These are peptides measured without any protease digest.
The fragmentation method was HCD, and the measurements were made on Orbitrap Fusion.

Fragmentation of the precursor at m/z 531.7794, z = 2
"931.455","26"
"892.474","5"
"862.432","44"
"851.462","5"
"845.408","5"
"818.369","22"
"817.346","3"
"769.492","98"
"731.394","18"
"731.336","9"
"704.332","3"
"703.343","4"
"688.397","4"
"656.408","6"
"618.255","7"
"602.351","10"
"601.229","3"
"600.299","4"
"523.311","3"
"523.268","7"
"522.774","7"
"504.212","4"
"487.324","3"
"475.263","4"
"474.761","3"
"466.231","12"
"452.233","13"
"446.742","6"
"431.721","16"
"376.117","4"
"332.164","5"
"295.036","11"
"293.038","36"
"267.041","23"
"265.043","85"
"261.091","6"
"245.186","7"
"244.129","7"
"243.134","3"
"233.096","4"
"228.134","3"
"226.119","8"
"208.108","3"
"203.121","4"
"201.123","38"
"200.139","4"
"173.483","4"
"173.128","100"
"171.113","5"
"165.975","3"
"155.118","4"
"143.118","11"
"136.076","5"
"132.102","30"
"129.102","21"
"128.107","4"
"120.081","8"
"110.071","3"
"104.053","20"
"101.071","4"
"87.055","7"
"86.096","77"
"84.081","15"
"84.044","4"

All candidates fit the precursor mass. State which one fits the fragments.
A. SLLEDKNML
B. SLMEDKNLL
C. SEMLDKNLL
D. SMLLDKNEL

B, SLMEDKNLL.

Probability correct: 99%
Annotated peaks:
mz,ion
84.044,immonium E-H2O
84.081,immonium K-NH3
86.096,immonium L/I
87.055,immonium N
104.053,immonium M
132.102,y1
173.128,a2
200.139,NL-CO internal
201.123,b2
228.134,NL internal
233.096,ME-CO internal
244.129,DK internal
245.186,y2
261.091,ME internal
332.164,b3
376.117,MED internal
431.721,y7²⁺
466.231,b8²⁺
487.324,y4
504.212,MEDK internal
522.774,precursor-H2O²⁺
523.268,precursor-NH3²⁺
602.351,y5
704.332,b6
731.394,y6
818.369,b7
845.408,y7-NH3
862.432,y7
931.455,b8